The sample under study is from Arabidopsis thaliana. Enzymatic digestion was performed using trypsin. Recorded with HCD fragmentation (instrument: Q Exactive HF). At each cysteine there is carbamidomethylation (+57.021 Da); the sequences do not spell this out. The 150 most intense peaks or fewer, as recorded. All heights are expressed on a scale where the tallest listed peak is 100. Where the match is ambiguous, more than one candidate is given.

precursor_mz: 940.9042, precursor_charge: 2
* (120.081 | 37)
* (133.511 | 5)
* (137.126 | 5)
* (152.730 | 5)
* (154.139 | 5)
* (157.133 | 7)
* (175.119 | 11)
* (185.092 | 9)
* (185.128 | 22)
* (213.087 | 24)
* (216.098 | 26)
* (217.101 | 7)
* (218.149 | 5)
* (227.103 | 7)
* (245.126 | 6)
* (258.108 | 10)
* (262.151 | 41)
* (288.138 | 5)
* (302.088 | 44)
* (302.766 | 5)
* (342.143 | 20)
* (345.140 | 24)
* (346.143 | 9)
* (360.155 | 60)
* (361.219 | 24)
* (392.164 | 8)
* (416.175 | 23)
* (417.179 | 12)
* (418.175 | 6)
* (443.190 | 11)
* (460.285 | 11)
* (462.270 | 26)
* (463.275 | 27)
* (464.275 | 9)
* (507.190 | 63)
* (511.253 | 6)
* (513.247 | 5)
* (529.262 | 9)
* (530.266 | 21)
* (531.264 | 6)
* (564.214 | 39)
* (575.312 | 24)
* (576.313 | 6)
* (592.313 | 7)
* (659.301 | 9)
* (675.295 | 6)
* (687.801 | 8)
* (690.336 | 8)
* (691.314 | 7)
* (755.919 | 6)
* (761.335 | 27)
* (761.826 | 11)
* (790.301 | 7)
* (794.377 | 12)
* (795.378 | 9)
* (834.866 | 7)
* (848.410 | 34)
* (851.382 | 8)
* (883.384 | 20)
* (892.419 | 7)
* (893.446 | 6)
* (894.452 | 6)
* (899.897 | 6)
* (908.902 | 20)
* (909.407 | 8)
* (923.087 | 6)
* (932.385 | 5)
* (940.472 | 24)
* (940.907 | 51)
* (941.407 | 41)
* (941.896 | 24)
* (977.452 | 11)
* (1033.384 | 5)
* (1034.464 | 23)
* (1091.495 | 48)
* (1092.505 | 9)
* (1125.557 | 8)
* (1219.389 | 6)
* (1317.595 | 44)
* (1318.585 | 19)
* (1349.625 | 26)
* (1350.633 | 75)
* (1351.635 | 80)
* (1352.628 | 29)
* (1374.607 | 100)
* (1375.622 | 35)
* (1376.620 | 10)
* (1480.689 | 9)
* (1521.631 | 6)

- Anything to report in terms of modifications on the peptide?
  Modified: yes (oxidation on M4).

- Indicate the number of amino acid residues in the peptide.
  The peptide has 18 residues.

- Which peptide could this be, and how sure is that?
  #1 DPFM(+15.99)GPEGGESADDVVSR (confidence 99%)

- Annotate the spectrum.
  120.081 → imm(F)
175.119 → y1
185.092 → a2
213.087 → b2
227.103 → int(PE)
245.126 → y2-NH3
262.151 → y2
342.143 → b3-H2O
345.140 → int(GESA)
346.143 → int(GESA) M+1
360.155 → b3
361.219 → y3
392.164 → int(PFM(+15.99))
443.190 → b4-CH4SO
460.285 → y4
507.190 → b4
564.214 → b5
575.312 → y5
576.313 → y5 M+1
659.301 → y13^2+
687.801 → y14^2+
690.336 → y6
761.335 → y15^2+
790.301 → b7
834.866 → y16^2+
848.410 → y8
851.382 → y17-CH4SO^2+
883.384 → y17^2+
908.902 → precursor-CH4SO^2+
909.407 → precursor-CH4SO^2+ M+1
932.385 → precursor-NH3^2+
977.452 → y9
1033.384 → b10
1034.464 → y10
1091.495 → y11
1092.505 → y11 M+1
1317.595 → y13
1374.607 → y14
1375.622 → y14 M+1
1376.620 → y14 M+2
1521.631 → y15

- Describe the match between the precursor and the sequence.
  Theoretical m/z 940.9020; mass error +2.4 ppm.

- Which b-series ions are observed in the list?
  b2, b3, b4, b5, b7 and b10.